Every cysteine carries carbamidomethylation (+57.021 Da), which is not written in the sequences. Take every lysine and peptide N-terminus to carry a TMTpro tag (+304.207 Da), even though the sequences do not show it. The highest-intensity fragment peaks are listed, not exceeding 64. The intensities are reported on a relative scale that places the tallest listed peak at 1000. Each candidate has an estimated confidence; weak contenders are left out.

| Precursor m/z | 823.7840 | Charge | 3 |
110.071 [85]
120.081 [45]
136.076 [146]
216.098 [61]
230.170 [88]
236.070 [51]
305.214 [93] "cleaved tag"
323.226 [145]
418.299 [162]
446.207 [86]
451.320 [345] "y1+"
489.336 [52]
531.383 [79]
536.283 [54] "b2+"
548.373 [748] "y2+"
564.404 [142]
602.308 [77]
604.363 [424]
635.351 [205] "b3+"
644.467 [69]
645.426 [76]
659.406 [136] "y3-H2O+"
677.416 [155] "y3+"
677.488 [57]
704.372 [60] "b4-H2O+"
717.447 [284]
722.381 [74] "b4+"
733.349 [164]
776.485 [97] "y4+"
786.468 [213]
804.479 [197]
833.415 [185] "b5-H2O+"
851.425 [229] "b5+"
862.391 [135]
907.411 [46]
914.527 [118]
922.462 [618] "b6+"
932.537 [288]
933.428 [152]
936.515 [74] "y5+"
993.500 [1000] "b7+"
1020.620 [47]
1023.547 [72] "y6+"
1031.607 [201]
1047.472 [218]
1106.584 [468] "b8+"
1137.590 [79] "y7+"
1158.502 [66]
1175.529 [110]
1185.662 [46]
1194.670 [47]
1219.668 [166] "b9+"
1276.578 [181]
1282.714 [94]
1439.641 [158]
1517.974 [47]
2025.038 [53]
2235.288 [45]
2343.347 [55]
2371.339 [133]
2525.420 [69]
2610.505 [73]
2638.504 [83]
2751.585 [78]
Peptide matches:
#1 CAVSEAAIILNSCVEPK (99%)
Modifications: only the fixed ones; Monoisotopic mass: 2468.3264 Da; Precursor error: +1.5 ppm; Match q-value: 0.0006; From protein: Zinc finger RNA-binding protein (Zfr, Q562A2); Protein positions: 843-859; Organism: Rattus norvegicus; Precursor neutral mass: 2468.330 Da

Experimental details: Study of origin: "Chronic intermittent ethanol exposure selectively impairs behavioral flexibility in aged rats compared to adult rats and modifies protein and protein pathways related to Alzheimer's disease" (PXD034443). The origin of the sample is Rattus norvegicus. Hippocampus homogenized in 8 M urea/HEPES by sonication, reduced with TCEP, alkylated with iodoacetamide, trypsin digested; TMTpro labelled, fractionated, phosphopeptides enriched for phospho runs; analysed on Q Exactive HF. Conditions of this sample: material: hippocampus; time: young adult (8 weeks old at start); tmt mix: ethanol gavage and water gavage rats; fraction: 4. The peptides come from proteins digested with trypsin. The instrument used was Q Exactive HF.